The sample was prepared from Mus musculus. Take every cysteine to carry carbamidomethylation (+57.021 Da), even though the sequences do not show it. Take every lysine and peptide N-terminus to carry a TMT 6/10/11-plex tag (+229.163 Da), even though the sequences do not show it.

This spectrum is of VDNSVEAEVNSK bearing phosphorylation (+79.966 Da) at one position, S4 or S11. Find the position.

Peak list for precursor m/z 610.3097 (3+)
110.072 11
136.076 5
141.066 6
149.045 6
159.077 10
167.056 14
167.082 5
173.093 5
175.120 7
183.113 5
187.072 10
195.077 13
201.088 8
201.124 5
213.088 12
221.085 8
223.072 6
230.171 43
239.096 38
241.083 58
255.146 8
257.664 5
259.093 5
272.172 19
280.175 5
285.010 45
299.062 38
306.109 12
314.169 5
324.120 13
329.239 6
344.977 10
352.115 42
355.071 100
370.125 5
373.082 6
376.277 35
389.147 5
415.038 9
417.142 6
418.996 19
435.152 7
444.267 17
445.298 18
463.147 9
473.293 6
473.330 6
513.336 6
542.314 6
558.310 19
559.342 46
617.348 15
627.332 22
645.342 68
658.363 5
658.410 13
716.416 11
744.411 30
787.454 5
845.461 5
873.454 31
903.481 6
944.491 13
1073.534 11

The site of modification is S11; the peptide is VDNSVEAEVNS(+79.97)K. Take b4 at 645.342, b5 at 744.411 and b6 at 873.454: this evidence fits S11 and not S4.

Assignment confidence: almost certain, 99%
Fragment matches:
* 230.171 = tag ion
* 280.175 = y3-H3PO4²⁺
* 329.239 = b1
* 376.277 = y1
* 444.267 = b2
* 445.298 = y2-H3PO4
* 558.310 = b3
* 559.342 = y3-H3PO4
* 617.348 = a4
* 627.332 = b4-H2O
* 645.342 = b4
* 658.410 = y4-H3PO4
* 716.416 = a5
* 744.411 = b5
* 787.454 = y5-H3PO4
* 845.461 = a6
* 873.454 = b6
* 944.491 = b7
* 1073.534 = b8